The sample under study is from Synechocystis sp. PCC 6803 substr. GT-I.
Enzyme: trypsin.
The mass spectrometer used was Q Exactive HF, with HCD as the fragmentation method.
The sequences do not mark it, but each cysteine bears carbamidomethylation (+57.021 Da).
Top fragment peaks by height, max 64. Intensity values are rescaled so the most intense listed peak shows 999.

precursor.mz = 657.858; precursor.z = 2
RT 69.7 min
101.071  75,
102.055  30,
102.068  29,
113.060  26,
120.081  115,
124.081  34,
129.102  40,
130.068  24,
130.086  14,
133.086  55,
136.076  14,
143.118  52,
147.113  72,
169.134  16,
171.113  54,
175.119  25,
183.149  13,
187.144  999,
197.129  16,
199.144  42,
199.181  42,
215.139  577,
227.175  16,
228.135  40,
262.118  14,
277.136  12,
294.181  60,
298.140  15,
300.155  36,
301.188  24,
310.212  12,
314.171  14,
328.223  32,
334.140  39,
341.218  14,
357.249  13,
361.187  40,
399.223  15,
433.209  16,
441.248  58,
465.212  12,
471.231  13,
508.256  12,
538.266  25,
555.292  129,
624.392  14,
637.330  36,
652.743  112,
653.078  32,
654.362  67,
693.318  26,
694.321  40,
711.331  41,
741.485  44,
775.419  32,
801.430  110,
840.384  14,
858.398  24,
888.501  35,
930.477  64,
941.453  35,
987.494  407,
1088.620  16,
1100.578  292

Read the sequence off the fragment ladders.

Precursor: m/z 657.858; charge: 2+; neutral mass: 1313.701 Da.

Series: y; read from: C-terminus; start: water plus a proton (19.018):
y1 147.113: +128.095 = K
y2 294.181: +147.068 = F
y3 441.248: +147.067 = F
y4 555.292: +114.044 = N
y5 654.362: +99.070 = V
y6 801.430: +147.068 = F
y7 930.477: +129.047 = E
y8 987.494: +57.017 = G
y9 1100.578: +113.084 = L/I
From the end of the y ladder to the whole peptide (MH+): 214.13 = a gap that may be L/I + T (this step gives no order)

b ions in order from the N-terminus, measured from a proton (1.007):
b2 215.139: +214.132 = a gap that may be L/I + T (this step gives no order)
b3 328.223: +113.084 = L/I

The steps fix [214.132 Da]LGEFVNFFK, where a mass stands for residues that they leave open. L stands for leucine or isoleucine, which have the same mass.

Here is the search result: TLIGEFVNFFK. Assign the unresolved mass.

The gap of 214.132 is TL, calculated 214.132.
Calculated mass 1313.702 Da; observed 1313.701 Da.

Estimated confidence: confident
Fragment matches: 147.113 is y1 | 294.181 is y2 | 441.248 is y3 | 555.292 is y4 | 654.362 is y5 | 801.430 is y6 | 930.477 is y7 | 987.494 is y8 | 1100.578 is y9 | 215.139 is b2 | 328.223 is b3 | 129.102 is y1-H2O | 130.086 is y1-NH3 | 538.266 is y4-NH3 | 637.330 is y5-NH3 | 197.129 is b2-H2O | 310.212 is b3-H2O | 187.144 is a2 | 143.118 is IG-CO internal | 171.113 is IG internal | 199.181 is LI-CO internal | 227.175 is LI internal | 262.118 is NF internal | 300.155 is IGE internal | 334.140 is GEF internal | 361.187 is FVN internal | 433.209 is GEFV internal | 508.256 is FVNF internal | 102.055 is E immonium | 120.081 is F immonium